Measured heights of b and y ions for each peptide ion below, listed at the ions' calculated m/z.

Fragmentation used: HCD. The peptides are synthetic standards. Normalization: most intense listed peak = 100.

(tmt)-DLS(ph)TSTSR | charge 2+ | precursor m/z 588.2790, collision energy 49
#1 551.278  10 <y5>
#2 458.281  27 <b2>
#3 450.231  14 <y4>
#4 363.199  9 <y3>
#5 345.197  100 <b1>
#6 262.151  19 <y2>
#7 175.119  89 <y1>

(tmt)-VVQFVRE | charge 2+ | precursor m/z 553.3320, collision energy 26
#1 802.502  19 <b5>
#2 777.425  29 <y6>
#3 703.434  28 <b4>
#4 678.357  9 <y5>
#5 556.366  22 <b3>
#6 479.805  100 <b6(2+)>
#7 428.307  16 <b2>
#8 403.230  4 <y3>
#9 329.239  37 <b1>
#10 304.162  6 <y2>
#11 148.060  7 <y1>

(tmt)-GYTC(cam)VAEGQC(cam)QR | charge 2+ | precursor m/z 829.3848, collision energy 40
#1 1371.578  5 <y11>
#2 1208.515  21 <y10>
#3 1195.562  9 <b9>
#4 1107.467  21 <y9>
#5 1067.503  16 <b8>
#6 1010.481  25 <b7>
#7 947.436  15 <y8>
#8 881.439  53 <b6>
#9 848.368  35 <y7>
#10 810.402  61 <b5>
#11 777.331  20 <y6>
#12 711.333  90 <b4>
#13 648.288  100 <y5>
#14 591.267  4 <y4>
#15 551.303  39 <b3>
#16 463.208  13 <y3>
#17 450.255  53 <b2>
#18 303.178  19 <y2>
#19 287.192  71 <b1>
#20 175.119  73 <y1>

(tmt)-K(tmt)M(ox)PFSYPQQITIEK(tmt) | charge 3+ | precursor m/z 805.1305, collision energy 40
#1 1453.791  2 <b8>
#2 1435.799  1 <y10>
#3 1348.767  2 <y9>
#4 1228.680  6 <b6>
#5 1185.704  20 <y8>
#6 1088.651  8 <y7>
#7 1065.617  8 <b5>
#8 978.585  5 <b4>
#9 960.593  22 <y6>
#10 832.534  42 <y5>
#11 791.938  4 <y11(2+)>
#12 791.429  5 <b9(2+)>
#13 734.464  8 <b2>
#14 727.399  8 <b8(2+)>
#15 719.450  100 <y4>
#16 663.370  3 <b7(2+)>
#17 618.402  42 <y3>
#18 614.844  17 <b6(2+)>
#19 593.356  2 <y8(2+)>
#20 587.428  37 <b1>
#21 533.312  27 <b5(2+)>
#22 505.318  70 <y2>
#23 489.796  12 <b4(2+)>
#24 376.276  59 <y1>
#25 367.735  8 <b2(2+)>
#26 294.218  8 <b1(2+)>

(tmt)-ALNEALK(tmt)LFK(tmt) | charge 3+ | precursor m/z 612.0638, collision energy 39
#1 1106.770  4 <y5>
#2 993.686  6 <y4>
#3 767.492  46 <y9(2+)>
#4 729.958  24 <b9(2+)>
#5 728.414  32 <b5>
#6 710.950  43 <y8(2+)>
#7 657.377  50 <b4>
#8 656.424  57 <b8(2+)>
#9 653.929  20 <y7(2+)>
#10 636.428  71 <y3>
#11 599.882  100 <b7(2+)>
#12 589.407  74 <y6(2+)>
#13 553.889  33 <y5(2+)>
#14 528.334  28 <b3>
#15 523.344  67 <y2>
#16 497.347  39 <y4(2+)>
#17 414.291  42 <b2>
#18 376.276  65 <y1>
#19 301.207  72 <b1>

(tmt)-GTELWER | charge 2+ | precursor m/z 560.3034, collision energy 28
#1 945.488  51 <b6>
#2 833.415  3 <y6>
#3 816.445  36 <b5>
#4 732.367  4 <y5>
#5 630.366  54 <b4>
#6 603.325  32 <y4>
#7 517.282  43 <b3>
#8 490.241  4 <y3>
#9 388.239  4 <b2>
#10 304.162  3 <y2>
#11 287.192  5 <b1>
#12 175.119  100 <y1>

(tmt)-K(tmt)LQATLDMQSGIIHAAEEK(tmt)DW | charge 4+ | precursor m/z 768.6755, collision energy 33
#1 1327.684  3 <y9>
#2 1214.600  22 <y8>
#3 1077.541  44 <y7>
#4 1006.504  41 <y6>
#5 935.467  19 <y5>
#6 929.547  28 <b13(2+)>
#7 873.005  72 <b12(2+)>
#8 816.463  100 <b11(2+)>
#9 806.425  12 <y4>
#10 799.107  6 <b18(3+)>
#11 787.952  19 <b10(2+)>
#12 756.093  9 <b17(3+)>
#13 744.436  25 <b9(2+)>
#14 713.078  16 <b16(3+)>
#15 689.399  41 <b15(3+)>
#16 680.407  22 <b8(2+)>
#17 677.382  9 <y3>
#18 665.720  41 <b14(3+)>
#19 664.346  16 <y9(2+)>
#20 614.887  44 <b7(2+)>
#21 607.804  41 <y8(2+)>
#22 557.373  9 <b6(2+)>
#23 500.831  12 <b5(2+)>
#24 450.308  6 <b4(2+)>
#25 414.789  9 <b3(2+)>
#26 205.097  6 <y1>

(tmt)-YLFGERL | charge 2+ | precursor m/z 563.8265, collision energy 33
#1 839.450  62 <b5>
#2 734.420  36 <y6>
#3 710.407  36 <b4>
#4 653.386  51 <b3>
#5 621.336  31 <y5>
#6 506.318  68 <b2>
#7 498.279  100 <b6(2+)>
#8 474.267  10 <y4>
#9 417.246  2 <y3>
#10 393.234  51 <b1>
#11 288.203  55 <y2>
#12 132.102  15 <y1>

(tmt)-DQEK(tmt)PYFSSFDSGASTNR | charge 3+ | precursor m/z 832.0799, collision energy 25
#1 1535.676  10 <y14>
#2 1275.560  6 <y12>
#3 1160.560  16 <b17(2+)>
#4 1128.492  15 <y11>
#5 1103.539  4 <b16(2+)>
#6 1075.521  21 <y17(2+)>
#7 1053.015  7 <b15(2+)>
#8 1041.460  11 <y10>
#9 1011.492  5 <y16(2+)>
#10 1009.499  11 <b14(2+)>
#11 973.980  6 <b13(2+)>
#12 959.556  3 <b4>
#13 946.971  22 <y15(2+)>
#14 945.470  8 <b12(2+)>
#15 901.954  100 <b11(2+)>
#16 844.440  13 <b10(2+)>
#17 807.359  10 <y8>
#18 770.906  14 <b9(2+)>
#19 768.342  4 <y14(2+)>
#20 727.390  21 <b8(2+)>
#21 692.332  63 <y7>
#22 683.874  33 <b7(2+)>
#23 610.340  23 <b6(2+)>
#24 605.300  4 <y6>
#25 602.298  12 <b3>
#26 528.808  4 <b5(2+)>
#27 480.282  42 <b4(2+)>
#28 477.242  3 <y4>
#29 473.256  3 <b2>
#30 345.197  16 <b1>
#31 175.119  11 <y1>

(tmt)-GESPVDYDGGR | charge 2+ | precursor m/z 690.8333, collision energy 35
#1 1206.548  5 <b10>
#2 1149.526  3 <b9>
#3 1092.505  31 <b8>
#4 977.478  4 <b7>
#5 878.400  25 <y8>
#6 814.414  51 <b6>
#7 699.387  10 <b5>
#8 600.319  5 <b4>
#9 567.252  56 <y5>
#10 503.266  52 <b3>
#11 404.189  3 <y4>
#12 289.162  100 <y3>
#13 232.140  1 <y2>
#14 175.119  17 <y1>

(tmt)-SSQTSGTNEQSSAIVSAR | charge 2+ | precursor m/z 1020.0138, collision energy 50
#1 1406.687  2 <y14>
#2 1319.655  2 <y13>
#3 1249.586  3 <b10>
#4 1161.586  2 <y11>
#5 1121.527  13 <b9>
#6 1047.543  3 <y10>
#7 992.485  25 <b8>
#8 918.500  9 <y9>
#9 878.442  21 <b7>
#10 790.442  9 <y8>
#11 777.394  34 <b6>
#12 720.373  36 <b5>
#13 703.410  7 <y7>
#14 633.341  51 <b4>
#15 616.378  8 <y6>
#16 545.341  7 <y5>
#17 532.293  77 <b3>
#18 432.257  16 <y4>
#19 404.234  65 <b2>
#20 333.188  19 <y3>
#21 317.202  86 <b1>
#22 246.156  18 <y2>
#23 175.119  100 <y1>